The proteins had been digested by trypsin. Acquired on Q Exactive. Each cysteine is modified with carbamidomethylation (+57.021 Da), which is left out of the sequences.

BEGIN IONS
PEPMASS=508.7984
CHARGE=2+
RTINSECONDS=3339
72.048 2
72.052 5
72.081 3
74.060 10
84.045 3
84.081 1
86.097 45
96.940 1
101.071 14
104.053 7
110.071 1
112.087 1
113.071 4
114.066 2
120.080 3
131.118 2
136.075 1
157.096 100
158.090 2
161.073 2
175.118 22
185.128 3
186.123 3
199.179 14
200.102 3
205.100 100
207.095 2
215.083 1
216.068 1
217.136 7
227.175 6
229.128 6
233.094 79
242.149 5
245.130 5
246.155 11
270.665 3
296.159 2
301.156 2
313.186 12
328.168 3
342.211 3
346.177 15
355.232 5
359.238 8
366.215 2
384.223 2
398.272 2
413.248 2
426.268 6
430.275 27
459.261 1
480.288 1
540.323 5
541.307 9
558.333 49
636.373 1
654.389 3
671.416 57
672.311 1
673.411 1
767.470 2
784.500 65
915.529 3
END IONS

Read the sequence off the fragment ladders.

Since the precursor at m/z 508.7984 has charge 2+, its neutral mass is 1015.582 Da.

We read the y series from the C-terminus, starting from water plus a proton (19.018):
y1 175.118: +156.100 = R
y2 246.155: +71.037 = A
y3 359.238: +113.083 = L/I
y4 430.275: +71.037 = A
y5 558.333: +128.058 = Q
y6 671.416: +113.083 = L/I
y7 784.500: +113.084 = L/I
MH+ - last y ion: 232.09 = a gap (could be M + T, in either order)

b series, read from the N-terminus, beginning at a proton (1.007):
b2 233.094: +232.087 = a gap (could be M + T, in either order)
b3 346.177: +113.083 = L/I
b4 459.261: +113.084 = L/I

Sequence with mass gaps: (232.087 Da)LLQALAR. Any L could be I.

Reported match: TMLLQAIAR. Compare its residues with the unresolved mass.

232.087 Da is TM, whose residues add up to 232.088.
The whole peptide comes to 1015.585 Da, against 1015.582 measured.

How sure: 99%
Fragment annotation:
* 74.060 = a_1+
* 84.045 = Q-NH3 immonium
* 86.097 = L/I immonium
* 101.071 = Q immonium
* 104.053 = M immonium
* 112.087 = R-NH3 immonium
* 158.090 = y_1-NH3+
* 175.118 = y_1+
* 185.128 = internal-AI
* 199.179 = internal-LL-CO
* 200.102 = internal-QA
* 205.100 = a_2+
* 215.083 = b_2-H2O+
* 217.136 = internal-ML-CO
* 227.175 = internal-LL
* 229.128 = y_2-NH3+
* 233.094 = b_2+
* 242.149 = internal-LQ
* 245.130 = internal-ML
* 246.155 = y_2+
* 313.186 = internal-LQA
* 328.168 = b_3-H2O+
* 342.211 = y_3-NH3+
* 346.177 = b_3+
* 355.232 = internal-LLQ
* 359.238 = y_3+
* 384.223 = internal-QAIA
* 413.248 = y_4-NH3+
* 426.268 = internal-LLQA
* 430.275 = y_4+
* 459.261 = b_4+
* 541.307 = y_5-NH3+
* 558.333 = y_5+
* 654.389 = y_6-NH3+
* 671.416 = y_6+
* 767.470 = y_7-NH3+
* 784.500 = y_7+